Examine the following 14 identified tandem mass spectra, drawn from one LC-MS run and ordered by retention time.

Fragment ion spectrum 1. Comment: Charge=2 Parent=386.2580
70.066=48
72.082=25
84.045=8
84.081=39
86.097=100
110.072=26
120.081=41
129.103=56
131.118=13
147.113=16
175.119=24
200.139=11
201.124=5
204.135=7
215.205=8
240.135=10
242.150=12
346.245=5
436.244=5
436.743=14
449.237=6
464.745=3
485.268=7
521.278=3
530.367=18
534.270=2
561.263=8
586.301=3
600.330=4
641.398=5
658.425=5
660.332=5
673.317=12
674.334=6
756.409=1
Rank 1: IQAIAKK 90%
Mods: none | Error: +0.0 ppm | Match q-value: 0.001 | Protein's organism: Mus musculus
Ion assignments: y1 at 147.113; y3 at 346.245; y5 at 530.367; y6 at 658.425; b2 at 242.150; y1-H2O at 129.103; y6-NH3 at 641.398; imm(Q-NH3) at 84.045; imm(K-NH3) at 84.081; imm(L/I) at 86.097

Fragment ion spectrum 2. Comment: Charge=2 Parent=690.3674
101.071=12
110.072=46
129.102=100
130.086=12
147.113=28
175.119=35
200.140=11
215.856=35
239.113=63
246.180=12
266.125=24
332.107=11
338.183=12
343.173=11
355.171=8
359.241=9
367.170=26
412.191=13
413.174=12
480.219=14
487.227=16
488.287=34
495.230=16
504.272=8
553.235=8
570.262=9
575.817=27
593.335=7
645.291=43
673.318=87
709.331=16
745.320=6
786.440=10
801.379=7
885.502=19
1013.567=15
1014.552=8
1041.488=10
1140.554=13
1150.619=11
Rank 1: TQHQVDPEAKVK 99%
Mods: none | Error: -0.2 ppm | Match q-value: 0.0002 | Protein's organism: Mus musculus
Ion assignments: y1 at 147.113; y2 at 246.180; y7 at 786.440; y8 at 885.502; y9 at 1013.567; y10 at 1150.619; y10(2+) at 575.817; b3 at 367.170; b4 at 495.230; b6 at 709.331; b6(2+) at 355.171; y1-H2O at 129.102; y1-NH3 at 130.086; int(HQVD) at 480.219; imm(Q) at 101.071; imm(H) at 110.072

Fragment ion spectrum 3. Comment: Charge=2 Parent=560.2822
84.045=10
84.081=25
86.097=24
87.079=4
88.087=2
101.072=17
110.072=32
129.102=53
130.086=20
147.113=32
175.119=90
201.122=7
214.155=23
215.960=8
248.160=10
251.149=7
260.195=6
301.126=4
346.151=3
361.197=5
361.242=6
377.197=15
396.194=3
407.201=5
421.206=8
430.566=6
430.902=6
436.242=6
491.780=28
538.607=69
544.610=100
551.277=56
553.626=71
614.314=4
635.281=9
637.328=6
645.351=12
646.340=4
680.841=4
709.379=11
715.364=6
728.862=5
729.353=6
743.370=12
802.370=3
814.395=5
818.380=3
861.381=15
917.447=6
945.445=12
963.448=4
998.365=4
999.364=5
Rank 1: QISREEAMR 99%
Mods: none | Error: -0.4 ppm | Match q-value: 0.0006 | Protein's organism: Mus musculus
Ion assignments: y1 at 175.119; y3 at 377.197; y5 at 635.281; y6(2+) at 396.194; b6 at 743.370; b7 at 814.395; b8 at 945.445; y7-NH3 at 861.381; a1 at 101.072; a2 at 214.155; a8 at 917.447; prec-H2O(2+) at 551.277; imm(E-H2O) at 84.045; imm(L/I) at 86.097

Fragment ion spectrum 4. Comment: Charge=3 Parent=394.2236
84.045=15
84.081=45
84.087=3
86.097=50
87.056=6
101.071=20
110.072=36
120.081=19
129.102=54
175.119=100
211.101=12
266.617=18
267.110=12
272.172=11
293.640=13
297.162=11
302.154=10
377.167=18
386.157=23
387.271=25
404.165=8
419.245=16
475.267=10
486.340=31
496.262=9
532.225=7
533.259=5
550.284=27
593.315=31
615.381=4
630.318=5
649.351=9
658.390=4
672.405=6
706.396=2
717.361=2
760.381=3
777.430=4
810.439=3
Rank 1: KQFAIPSHPR 99%
Mods: none | Error: -1.9 ppm | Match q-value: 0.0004 | Protein's organism: Mus musculus
Ion assignments: y1 at 175.119; y2 at 272.172; y4 at 496.262; y5 at 593.315; y5(2+) at 297.162; y6 at 706.396; y7 at 777.430; b4 at 475.267; b2-H2O(2+) at 120.081; imm(Q-NH3) at 84.045; imm(K-NH3) at 84.081; imm(L/I) at 86.097; imm(Q) at 101.071; imm(H) at 110.072
Probable second peptide in the scan: HEHQVMLMR/3 at m/z 394.20, with b2 at 267.110; b3 at 404.165; y3 at 419.245; b4 at 532.225; y4 at 550.284; y5 at 649.351

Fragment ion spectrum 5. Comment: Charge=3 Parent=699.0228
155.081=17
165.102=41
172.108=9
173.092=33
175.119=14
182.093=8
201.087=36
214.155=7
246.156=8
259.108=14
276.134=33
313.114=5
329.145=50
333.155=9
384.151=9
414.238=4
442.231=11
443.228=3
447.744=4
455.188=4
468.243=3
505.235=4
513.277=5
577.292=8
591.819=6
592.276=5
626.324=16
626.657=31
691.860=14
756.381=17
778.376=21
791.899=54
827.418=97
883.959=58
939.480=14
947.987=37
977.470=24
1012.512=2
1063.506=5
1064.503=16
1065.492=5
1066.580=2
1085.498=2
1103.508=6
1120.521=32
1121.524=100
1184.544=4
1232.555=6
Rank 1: AEQLAAEAERDQPPRAQSK 99%
Mods: none | Error: +0.6 ppm | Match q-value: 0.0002 | Protein's organism: Mus musculus
Ion assignments: y10(2+) at 591.819; y12(2+) at 691.860; y13(2+) at 756.381; y14(2+) at 791.899; y15(2+) at 827.418; y16(2+) at 883.959; y17(2+) at 947.987; y18(2+) at 1012.512; b2 at 201.087; b3 at 329.145; b4 at 442.231; b11 at 1184.544; y8-NH3(2+) at 447.744; y17-NH3(2+) at 939.480; a2 at 173.092
Probable second peptide in the scan: FQGSGAAAETTEAR/2 at m/z 698.33, with y1 at 175.119; y2 at 246.156; b2 at 276.134; b3 at 333.155; y5 at 577.292; y11 at 1063.506; y12 at 1120.521

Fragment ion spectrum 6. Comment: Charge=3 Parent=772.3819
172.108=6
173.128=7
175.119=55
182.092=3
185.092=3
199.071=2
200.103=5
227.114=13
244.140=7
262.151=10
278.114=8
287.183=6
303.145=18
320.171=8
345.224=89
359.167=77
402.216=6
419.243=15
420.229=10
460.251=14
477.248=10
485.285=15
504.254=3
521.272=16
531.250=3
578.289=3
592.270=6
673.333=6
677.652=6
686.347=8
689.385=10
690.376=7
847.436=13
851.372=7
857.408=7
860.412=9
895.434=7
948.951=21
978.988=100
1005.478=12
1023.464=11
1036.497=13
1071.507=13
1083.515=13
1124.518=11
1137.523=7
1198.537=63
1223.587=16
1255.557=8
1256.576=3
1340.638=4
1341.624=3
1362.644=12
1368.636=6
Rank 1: SRDPGAVRNPQNQYPSELMR 90%
Mods: none | Error: +0.1 ppm | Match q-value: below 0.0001 | Protein's organism: Mus musculus
Ion assignments: y1 at 175.119; y3 at 419.243; y7 at 895.434; y9 at 1137.523; y11 at 1362.644; y17(2+) at 978.988; y18(2+) at 1036.497; b2 at 244.140; b3 at 359.167; b8(2+) at 420.229; b9(2+) at 477.248; b17(2+) at 948.951; y3-NH3 at 402.216; b2-NH3 at 227.114; int(PS) at 185.092
Probable second peptide in the scan: YRVTYSSPEDGIR/2 at m/z 771.88, with b2 at 320.171; y3 at 345.224; y4 at 460.251; y6 at 686.347; b7 at 857.408; y8 at 860.412; b9 at 1083.515; y10 at 1124.518; b10 at 1198.537; y11 at 1223.587; b11 at 1255.557; b12 at 1368.636

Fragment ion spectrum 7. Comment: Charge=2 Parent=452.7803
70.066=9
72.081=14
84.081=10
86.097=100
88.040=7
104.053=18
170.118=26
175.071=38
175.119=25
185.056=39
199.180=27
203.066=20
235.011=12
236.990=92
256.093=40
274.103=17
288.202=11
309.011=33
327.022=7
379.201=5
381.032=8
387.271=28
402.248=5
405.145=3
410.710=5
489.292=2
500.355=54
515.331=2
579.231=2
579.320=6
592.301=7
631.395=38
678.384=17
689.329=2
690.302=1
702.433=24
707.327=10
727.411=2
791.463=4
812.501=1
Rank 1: ILVSLTMK 95%
Mods: none | Error: -0.3 ppm | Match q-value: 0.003 | Protein's organism: Mus musculus
Ion assignments: y3 at 379.201; y5 at 579.320; y6 at 678.384; y7 at 791.463; a2 at 199.180; imm(V) at 72.081; imm(K-NH3) at 84.081; imm(L/I) at 86.097; imm(M) at 104.053
Probable second peptide in the scan: DSAMLVLR/2 at m/z 452.75, with y1 at 175.119; b2 at 203.066; b3 at 274.103; y2 at 288.202; y3 at 387.271; b4 at 405.145; y4 at 500.355; y5 at 631.395; y6 at 702.433

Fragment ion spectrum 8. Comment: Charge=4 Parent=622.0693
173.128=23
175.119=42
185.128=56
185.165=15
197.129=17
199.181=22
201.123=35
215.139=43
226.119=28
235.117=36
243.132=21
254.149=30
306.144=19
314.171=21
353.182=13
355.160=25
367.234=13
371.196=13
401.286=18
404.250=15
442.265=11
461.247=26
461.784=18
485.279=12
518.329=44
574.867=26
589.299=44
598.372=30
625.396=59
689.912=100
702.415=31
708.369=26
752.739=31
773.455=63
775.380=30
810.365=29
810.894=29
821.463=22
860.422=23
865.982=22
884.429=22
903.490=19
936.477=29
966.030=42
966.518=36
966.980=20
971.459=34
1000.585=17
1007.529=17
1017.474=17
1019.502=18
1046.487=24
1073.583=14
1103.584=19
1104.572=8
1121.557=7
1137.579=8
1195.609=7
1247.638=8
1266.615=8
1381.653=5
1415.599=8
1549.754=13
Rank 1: AIELQPHFPDAYCNLANALKEK 90%
Mods: none | Error: +0.4 ppm | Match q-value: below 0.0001 | Protein's organism: Mus musculus
Ion assignments: y3 at 404.250; y6 at 702.415; y7 at 773.455; y9 at 1000.585; y10 at 1103.584; y14 at 1549.754; y14(2+) at 775.380; b2 at 185.128; b3 at 314.171; b8 at 936.477

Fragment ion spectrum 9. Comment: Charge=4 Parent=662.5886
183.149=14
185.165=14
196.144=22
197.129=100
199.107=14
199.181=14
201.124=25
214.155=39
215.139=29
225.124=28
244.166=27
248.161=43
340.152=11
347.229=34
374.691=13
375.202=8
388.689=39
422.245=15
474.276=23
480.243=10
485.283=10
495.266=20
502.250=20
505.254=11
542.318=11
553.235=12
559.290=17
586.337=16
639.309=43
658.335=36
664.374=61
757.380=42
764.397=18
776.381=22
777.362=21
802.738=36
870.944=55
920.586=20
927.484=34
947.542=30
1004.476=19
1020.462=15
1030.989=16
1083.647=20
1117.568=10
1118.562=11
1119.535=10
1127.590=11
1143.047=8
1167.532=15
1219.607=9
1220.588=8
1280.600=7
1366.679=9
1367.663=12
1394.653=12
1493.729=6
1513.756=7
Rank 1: QIDSVNHINLFFTELREEDVTK 99%
Mods: none | Error: -1.4 ppm | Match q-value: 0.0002 | Protein's organism: Mus musculus
Ion assignments: y2 at 248.161; y3 at 347.229; y8(2+) at 495.266; y9 at 1118.562; y10 at 1219.607; y11 at 1366.679; y12 at 1513.756; y12(2+) at 757.380; y12(3+) at 505.254; y14(2+) at 870.944; y15(2+) at 927.484; y19(3+) at 764.397; y20(3+) at 802.738; b2-NH3 at 225.124; b3-NH3 at 340.152; b6-H2O at 639.309; b7-H2O at 776.381; b7-NH3 at 777.362; b7-H2O(2+) at 388.689; b9-NH3 at 1004.476; b9-H2O(2+) at 502.250; b10-NH3 at 1117.568; b10-NH3(2+) at 559.290; a2 at 214.155; prec-NH3(4+) at 658.335; int(VT) at 201.124; int(NLF) at 375.202

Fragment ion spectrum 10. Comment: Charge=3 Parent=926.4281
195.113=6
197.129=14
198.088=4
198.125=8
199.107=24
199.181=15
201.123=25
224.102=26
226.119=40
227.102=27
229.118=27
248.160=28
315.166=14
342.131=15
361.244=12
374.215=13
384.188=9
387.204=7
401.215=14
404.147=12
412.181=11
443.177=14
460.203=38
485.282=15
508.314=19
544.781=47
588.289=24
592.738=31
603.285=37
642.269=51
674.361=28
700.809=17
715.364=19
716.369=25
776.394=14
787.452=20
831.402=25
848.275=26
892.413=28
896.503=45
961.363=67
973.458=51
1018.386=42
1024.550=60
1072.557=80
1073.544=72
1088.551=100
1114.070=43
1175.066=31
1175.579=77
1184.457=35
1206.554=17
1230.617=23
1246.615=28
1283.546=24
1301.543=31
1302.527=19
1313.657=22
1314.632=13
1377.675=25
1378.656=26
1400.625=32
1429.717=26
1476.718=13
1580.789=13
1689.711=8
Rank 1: SMDHFDDIGPSVVMASPGM(+15.99)IQNGLSR 90%
Mods: oxidation on M19 | Error: +0.2 ppm | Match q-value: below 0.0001 | Protein's organism: Mus musculus
Ion assignments: y6 at 674.361; y7 at 787.452; y10 at 1088.551; y10(2+) at 544.781; y11 at 1175.579; y11(2+) at 588.289; y12 at 1246.615; y13 at 1377.675; y14 at 1476.718; b7 at 848.275; b8 at 961.363; b9 at 1018.386; b12 at 1301.543; b13 at 1400.625; b13(2+) at 700.809; b16 at 1689.711; y10-CH4SO at 1024.550; y13-CH4SO at 1313.657; b11-H2O at 1184.457; b11-H2O(2+) at 592.738; b12-H2O at 1283.546; b12-H2O(2+) at 642.269

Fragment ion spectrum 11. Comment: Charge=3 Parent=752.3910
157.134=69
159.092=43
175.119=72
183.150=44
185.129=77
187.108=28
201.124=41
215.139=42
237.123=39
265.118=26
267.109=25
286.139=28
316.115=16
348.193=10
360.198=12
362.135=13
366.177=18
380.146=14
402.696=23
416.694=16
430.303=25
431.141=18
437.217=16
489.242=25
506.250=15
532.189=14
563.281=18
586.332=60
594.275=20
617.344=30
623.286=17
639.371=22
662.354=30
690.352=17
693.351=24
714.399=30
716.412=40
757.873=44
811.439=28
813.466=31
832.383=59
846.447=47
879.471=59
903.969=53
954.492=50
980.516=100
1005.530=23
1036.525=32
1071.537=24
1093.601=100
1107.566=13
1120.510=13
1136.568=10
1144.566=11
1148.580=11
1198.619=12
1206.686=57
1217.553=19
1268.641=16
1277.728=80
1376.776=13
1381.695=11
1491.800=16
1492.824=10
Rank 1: IAYTDAEDVAILTYVKENAR 99%
Mods: none | Error: +1.3 ppm | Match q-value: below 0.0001 | Protein's organism: Mus musculus
Ion assignments: y1 at 175.119; y3 at 360.198; y4 at 489.242; y5 at 617.344; y6 at 716.412; y7 at 879.471; y8 at 980.516; y9 at 1093.601; y10 at 1206.686; y11 at 1277.728; y11(2+) at 639.371; y12 at 1376.776; y13 at 1491.800; y15(2+) at 846.447; y16(2+) at 903.969; y17(2+) at 954.492; y19(2+) at 1071.537; b2 at 185.129; b3 at 348.193; b11-H2O at 1144.566; a2 at 157.134; int(LT) at 215.139; int(YT-CO) at 237.123; int(YT) at 265.118; int(DVA) at 286.139; int(DAE) at 316.115; int(YTD-H2O) at 362.135; int(YTD) at 380.146; int(DAED) at 431.141

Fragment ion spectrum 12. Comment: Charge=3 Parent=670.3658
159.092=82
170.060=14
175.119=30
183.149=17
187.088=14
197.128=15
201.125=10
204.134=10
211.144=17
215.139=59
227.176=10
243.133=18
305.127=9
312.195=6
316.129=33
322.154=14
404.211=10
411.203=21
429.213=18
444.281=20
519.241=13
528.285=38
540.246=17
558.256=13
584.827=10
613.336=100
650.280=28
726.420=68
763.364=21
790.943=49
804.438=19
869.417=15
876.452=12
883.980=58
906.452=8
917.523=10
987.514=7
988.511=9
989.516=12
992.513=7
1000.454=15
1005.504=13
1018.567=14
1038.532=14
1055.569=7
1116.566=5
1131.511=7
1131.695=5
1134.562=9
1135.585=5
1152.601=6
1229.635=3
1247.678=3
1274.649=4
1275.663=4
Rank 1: EIWELIGIPEEQRLQR 90%
Mods: none | Error: +0.7 ppm | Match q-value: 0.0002 | Protein's organism: Mus musculus
Ion assignments: y1 at 175.119; y8 at 1055.569; y8(2+) at 528.285; y9(2+) at 584.827; y10(2+) at 613.336; y12(2+) at 726.420; y13(2+) at 790.943; y14(2+) at 883.980; b2 at 243.133; b3 at 429.213; b4 at 558.256; y8-NH3 at 1038.532; b3-H2O at 411.203; b4-H2O at 540.246; a2 at 215.139; int(IP-CO) at 183.149; int(IP) at 211.144; int(LI) at 227.176; int(WE) at 316.129; imm(W) at 159.092

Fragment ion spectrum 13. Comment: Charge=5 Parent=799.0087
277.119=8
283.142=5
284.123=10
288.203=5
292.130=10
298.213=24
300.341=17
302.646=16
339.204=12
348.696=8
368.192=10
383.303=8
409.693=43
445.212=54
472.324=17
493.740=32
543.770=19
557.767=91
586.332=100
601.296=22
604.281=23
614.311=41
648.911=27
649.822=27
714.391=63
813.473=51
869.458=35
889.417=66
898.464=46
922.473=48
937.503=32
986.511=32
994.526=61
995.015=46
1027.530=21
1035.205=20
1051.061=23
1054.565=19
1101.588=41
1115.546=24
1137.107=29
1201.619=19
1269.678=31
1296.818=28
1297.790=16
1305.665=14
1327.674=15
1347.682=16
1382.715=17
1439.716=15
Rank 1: HLSEHVDAPQLASGFEATINNFDKNFSAHLLDLLAR 90%
Mods: none | Error: +1.2 ppm | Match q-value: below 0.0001 | Protein's organism: Mus musculus
Ion assignments: y4 at 472.324; y16(2+) at 937.503; y17(2+) at 994.526; y18(2+) at 1051.061; y19(2+) at 1101.588; y20(2+) at 1137.107; y21(2+) at 1201.619; y23(3+) at 869.458; y24(3+) at 898.464; y25(2+) at 1382.715; b5 at 604.281; b5(2+) at 302.646; b7(2+) at 409.693; b8 at 889.417; b8(2+) at 445.212; b9(2+) at 493.740; b10(2+) at 557.767; b11(2+) at 614.311; b12(2+) at 649.822; int(FE) at 277.119; int(DAP) at 284.123; int(SGF) at 292.130; int(LLA) at 298.213; int(PQL) at 339.204

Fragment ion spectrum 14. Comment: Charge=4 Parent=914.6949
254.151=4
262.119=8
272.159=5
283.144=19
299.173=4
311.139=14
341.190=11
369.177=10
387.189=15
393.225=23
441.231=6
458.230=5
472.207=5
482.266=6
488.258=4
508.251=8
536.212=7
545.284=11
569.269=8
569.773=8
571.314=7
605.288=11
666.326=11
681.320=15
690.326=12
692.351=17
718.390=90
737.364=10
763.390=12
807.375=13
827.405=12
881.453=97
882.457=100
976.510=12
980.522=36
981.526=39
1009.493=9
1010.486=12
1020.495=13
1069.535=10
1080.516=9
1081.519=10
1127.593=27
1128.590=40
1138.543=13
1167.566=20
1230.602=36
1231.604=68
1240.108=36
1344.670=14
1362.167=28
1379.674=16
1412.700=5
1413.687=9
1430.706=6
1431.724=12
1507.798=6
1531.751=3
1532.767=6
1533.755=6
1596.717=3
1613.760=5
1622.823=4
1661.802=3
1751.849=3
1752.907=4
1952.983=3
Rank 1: SLADLANFTPFPDEWTVEDKVLFEQAFGFHGK 99%
Mods: none | Error: -4.5 ppm | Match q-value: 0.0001 | Protein's organism: Mus musculus
Ion assignments: y3 at 341.190; y4 at 488.258; y5 at 545.284; y6 at 692.351; y7 at 763.390; y9 at 1020.495; y10 at 1167.566; y13 at 1507.798; y14 at 1622.823; y15 at 1751.849; y17(2+) at 976.510; y18(2+) at 1069.535; y21(2+) at 1240.108; y23(2+) at 1362.167; y24(2+) at 1412.700; b3 at 272.159; b4 at 387.189; b6 at 571.314; y21-NH3(2+) at 1231.604; b3-H2O at 254.151; b4-H2O at 369.177; b5-H2O at 482.266; int(LAN) at 299.173
Probable second peptide in the scan: YFAGNLASGGAAGATSLCFVYPLDFAR/3 at m/z 913.78, with b2 at 311.139; y3 at 393.225; y4 at 508.251; b6 at 666.326; y6 at 718.390; b7 at 737.364; y7 at 881.453; y8 at 980.522; b12 at 1080.516; y9 at 1127.593; y10 at 1230.602; y12 at 1430.706

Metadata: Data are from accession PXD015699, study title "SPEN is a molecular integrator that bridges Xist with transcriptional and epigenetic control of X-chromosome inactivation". Species: Mus musculus. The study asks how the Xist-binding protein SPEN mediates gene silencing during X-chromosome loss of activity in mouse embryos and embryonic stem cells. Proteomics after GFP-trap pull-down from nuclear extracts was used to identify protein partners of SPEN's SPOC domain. Conditions of this sample: material: nuclear extract; extract: GFP-trap immunoprecipitate. The digest was prepared with trypsin. Measured on Q Exactive HF-X (HCD).